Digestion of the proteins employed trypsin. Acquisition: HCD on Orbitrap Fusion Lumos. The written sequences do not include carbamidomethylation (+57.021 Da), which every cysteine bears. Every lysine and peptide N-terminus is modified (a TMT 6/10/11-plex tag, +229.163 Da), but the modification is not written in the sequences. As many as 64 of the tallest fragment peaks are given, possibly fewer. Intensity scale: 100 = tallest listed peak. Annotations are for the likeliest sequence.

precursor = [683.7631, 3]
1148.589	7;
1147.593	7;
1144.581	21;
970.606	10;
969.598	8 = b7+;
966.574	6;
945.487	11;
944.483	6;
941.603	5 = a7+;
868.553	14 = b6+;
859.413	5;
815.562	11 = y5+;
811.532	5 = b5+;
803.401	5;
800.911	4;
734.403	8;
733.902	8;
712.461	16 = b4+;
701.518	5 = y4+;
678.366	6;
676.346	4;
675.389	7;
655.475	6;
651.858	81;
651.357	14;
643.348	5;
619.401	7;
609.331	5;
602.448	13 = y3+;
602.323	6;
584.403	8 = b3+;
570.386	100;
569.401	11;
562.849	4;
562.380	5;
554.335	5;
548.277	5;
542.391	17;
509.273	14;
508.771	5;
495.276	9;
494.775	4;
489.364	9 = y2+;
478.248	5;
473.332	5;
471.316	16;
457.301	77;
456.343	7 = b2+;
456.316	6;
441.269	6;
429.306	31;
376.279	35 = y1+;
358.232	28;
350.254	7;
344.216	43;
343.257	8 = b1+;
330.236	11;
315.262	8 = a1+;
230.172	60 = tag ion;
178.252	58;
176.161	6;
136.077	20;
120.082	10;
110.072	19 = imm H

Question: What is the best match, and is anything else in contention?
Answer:
1. ILQQVGTHQNVLIK - firm, 99%